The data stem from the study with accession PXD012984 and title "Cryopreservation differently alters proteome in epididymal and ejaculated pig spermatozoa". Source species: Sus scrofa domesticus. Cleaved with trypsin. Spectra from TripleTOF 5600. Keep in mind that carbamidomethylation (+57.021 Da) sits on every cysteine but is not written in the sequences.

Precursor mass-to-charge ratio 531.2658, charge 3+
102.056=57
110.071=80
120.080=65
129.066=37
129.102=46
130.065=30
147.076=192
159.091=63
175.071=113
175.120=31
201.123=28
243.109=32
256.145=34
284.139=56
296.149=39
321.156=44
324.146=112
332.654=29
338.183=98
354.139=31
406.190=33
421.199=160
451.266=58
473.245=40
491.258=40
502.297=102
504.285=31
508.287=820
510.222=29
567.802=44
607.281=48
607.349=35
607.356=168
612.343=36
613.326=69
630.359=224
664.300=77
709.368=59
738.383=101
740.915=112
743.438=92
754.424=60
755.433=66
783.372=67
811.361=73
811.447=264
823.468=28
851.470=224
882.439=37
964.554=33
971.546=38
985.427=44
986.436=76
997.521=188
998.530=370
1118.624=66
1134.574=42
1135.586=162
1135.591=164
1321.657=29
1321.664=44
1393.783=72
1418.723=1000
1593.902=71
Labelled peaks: y1 at 175.120 | y2 at 338.183 | y3 at 451.266 | y4 at 508.287 | y5 at 607.356 | y6 at 754.424 | y7 at 811.447 | y8 at 997.521 | y9 at 1134.574 | y9(2+) at 567.802 | y11(2+) at 709.368 | y11(3+) at 473.245 | b2 at 175.071 | b8 at 985.427 | y2-NH3 at 321.156 | y4-NH3 at 491.258 | a2 at 147.076 | int. PWH at 421.199 | int. WHW at 510.222 | int. PWHW at 607.281 | int. PWHWG at 664.300 | immonium H at 110.071 | immonium F at 120.080 | immonium W at 159.091
Rank 1: SSPWHWGFVGIYR
ID confidence: 0.99
Other contenders: -
Modifications: none
Formula: C78H102N20O17
Theoretical neutral mass: 1590.7732 Da
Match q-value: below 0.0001
Precursor neutral mass: 1590.776 Da